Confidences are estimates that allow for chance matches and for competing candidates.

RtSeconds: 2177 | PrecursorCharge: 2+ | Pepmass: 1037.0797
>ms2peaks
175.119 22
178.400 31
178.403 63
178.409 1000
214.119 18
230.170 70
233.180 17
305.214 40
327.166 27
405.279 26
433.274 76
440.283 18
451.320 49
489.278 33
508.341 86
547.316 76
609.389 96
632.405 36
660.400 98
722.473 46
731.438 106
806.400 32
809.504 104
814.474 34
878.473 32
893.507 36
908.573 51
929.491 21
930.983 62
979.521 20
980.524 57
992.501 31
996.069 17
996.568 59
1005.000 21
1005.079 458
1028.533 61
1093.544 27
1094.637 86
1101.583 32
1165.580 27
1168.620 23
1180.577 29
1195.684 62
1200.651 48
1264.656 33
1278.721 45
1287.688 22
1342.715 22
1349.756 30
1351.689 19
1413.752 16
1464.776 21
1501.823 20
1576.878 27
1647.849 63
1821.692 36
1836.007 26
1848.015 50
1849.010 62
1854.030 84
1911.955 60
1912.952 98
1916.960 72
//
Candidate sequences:
1. (tmtpro)-QNLAM(ox)TGEVSLTGK(tmtpro), probability 99%
Mods: a TMTpro tag on the N-terminus, oxidation on M5 and a TMTpro tag on K14 | Calculated mass: 2072.1433 Da | Error: +0.8 ppm | Observed mass: 2072.145 Da | Order not shown by the fragments: G7-E8
Assigned peaks: whole tag at 305.214 | a1 at 405.279 | b1 at 433.274 | y1 at 451.320 | y2 at 508.341 | b2 at 547.316 | y3 at 609.389 | a3 at 632.405 | b3 at 660.400 | y4 at 722.473 | b4 at 731.438 | y5 at 809.504 | b5-CH4SO at 814.474 | b5 at 878.473 | y6 at 908.573 | b6 at 979.521 | p-CH4SO++ at 1005.079 | y8 at 1094.637 | b8-CH4SO at 1101.583 | b8 at 1165.580 | y9 at 1195.684 | b9-CH4SO at 1200.651 | b9 at 1264.656 | y10-CH4SO at 1278.721 | b10-CH4SO at 1287.688 | y10 at 1342.715 | y11-CH4SO at 1349.756 | b10 at 1351.689 | y11 at 1413.752 | b11 at 1464.776 | b12-CH4SO at 1501.823 | y13-CH4SO at 1576.878

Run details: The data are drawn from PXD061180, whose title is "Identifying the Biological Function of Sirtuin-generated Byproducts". Organism: Homo sapiens. The study asks whether O-acetyl-ADP-ribose, a byproduct of sirtuin deacetylation, and related metabolites bind proteins. HCT116 cell lysates were treated with water or each metabolite, heated over a temperature gradient, and the soluble proteome was quantified in one TMTpro multiplex using a proteome integral solubility (PISA) assay. The runs are basic reversed-phase fractions of that single multiplex. Sample details: strain: HCT116; material: cell lysate; extract: soluble fraction after 48-58 °C heat gradient; multiplexed treatments: water control, O-acetyl-ADP-ribose, ADP-ribose, nicotinamide, NAD, AMP (1 mM each). The peptides come from proteins digested with trypsin. Mass spectrometer: Orbitrap Fusion Lumos. Fragmentation method: HCD.